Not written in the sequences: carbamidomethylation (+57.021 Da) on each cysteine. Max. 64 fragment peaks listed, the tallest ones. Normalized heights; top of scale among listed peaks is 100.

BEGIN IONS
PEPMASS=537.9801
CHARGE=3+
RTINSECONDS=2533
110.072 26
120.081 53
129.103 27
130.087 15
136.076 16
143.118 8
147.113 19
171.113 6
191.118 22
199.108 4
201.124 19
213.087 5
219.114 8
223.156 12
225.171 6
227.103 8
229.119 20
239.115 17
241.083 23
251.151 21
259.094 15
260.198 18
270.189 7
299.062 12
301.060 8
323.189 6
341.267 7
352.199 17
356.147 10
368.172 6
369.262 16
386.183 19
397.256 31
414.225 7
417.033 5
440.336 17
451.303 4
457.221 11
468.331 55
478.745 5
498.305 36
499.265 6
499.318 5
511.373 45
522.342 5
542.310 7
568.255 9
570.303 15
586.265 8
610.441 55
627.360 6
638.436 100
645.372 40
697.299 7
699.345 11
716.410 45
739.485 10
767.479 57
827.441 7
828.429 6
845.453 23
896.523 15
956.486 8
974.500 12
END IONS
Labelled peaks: y1 147.11, y2 260.20, y3 397.26, y4 498.31, y5 645.37, y5++ 323.19, y6 716.41, y7 845.45, y8 974.50, b3 369.26, b4 468.33, b6 638.44, b7 767.48, b8 896.52, y1-H2O 129.10, y1-NH3 130.09, y5-H2O 627.36, y7-H2O 827.44, y7-NH3 828.43, y7-H2O++ 414.23, y8-H2O 956.49, y8-H2O++ 478.75, b4-NH3 451.30, b5-NH3 522.34, a3 341.27, a4 440.34, a6 610.44, a7 739.49, internal VA-CO 143.12, internal VA 171.11, internal AF-CO 191.12, internal VE-CO 201.12, internal AF 219.11, internal HI-CO 223.16, internal VE 229.12, internal TH 239.12, internal EE-H2O 241.08, internal HI 251.15, internal EE 259.09, internal THI 352.20, internal FTH-H2O 368.17, internal FTH 386.18, internal AFTH 457.22, internal FTHI 499.27, immonium H 110.07, immonium F 120.08
Sequence: RLVVAVEEAFTHIK, probability 99%
Mods: none
Residues whose order the peaks leave open: R1-V3, A5-V6

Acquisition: The material is from Homo sapiens. The method of fragmentation was HCD.